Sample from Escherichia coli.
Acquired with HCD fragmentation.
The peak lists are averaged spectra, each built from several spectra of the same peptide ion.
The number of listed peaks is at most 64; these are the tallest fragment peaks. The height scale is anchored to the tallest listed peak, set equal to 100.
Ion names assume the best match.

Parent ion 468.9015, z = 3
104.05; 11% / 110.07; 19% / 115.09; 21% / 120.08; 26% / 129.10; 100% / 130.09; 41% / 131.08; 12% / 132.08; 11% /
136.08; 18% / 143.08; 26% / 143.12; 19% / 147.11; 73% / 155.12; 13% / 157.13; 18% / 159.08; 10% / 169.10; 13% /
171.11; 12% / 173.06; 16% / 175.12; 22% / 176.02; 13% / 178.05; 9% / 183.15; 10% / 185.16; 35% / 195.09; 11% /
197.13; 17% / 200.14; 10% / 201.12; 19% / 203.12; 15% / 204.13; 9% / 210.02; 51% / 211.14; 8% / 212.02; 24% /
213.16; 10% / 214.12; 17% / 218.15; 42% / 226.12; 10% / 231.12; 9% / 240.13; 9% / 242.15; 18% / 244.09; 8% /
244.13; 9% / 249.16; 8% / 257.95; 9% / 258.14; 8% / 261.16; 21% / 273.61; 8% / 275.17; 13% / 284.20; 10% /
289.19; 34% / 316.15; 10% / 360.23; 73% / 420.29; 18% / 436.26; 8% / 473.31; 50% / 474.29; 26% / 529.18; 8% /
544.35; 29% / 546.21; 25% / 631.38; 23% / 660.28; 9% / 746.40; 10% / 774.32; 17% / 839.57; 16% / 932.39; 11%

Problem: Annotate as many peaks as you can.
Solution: 147.11 y1; 218.15 y2; 289.19 y3; 360.23 y4; 473.31 y5; 544.35 y6; 631.38 y7; 746.40 y8; 546.21 b4; 273.61 b4^2; 774.32 b6; 932.39 b8; 129.10 y1-H2O; 130.09 y1-NH3; 200.14 y2-H2O; 201.12 y2-NH3; 529.18 b4-NH3; 214.12 int. AAA; 316.15 int. LDS

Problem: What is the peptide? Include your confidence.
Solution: NC[Carbamidomethyl]RDLDSAIAAAK
How sure: 0.99

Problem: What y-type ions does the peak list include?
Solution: y1, y2, y3, y4, y5, y6, y7 and y8.

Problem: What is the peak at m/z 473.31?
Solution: m/z 473.31 is y5: the last 5 residues (IAAAK), charge 1+.

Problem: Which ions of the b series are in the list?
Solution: b4, b6 and b8.

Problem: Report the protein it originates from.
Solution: Pyridoxine/pyridoxal/pyridoxamine kinase (pdxK, P40191), residues 170 to 182.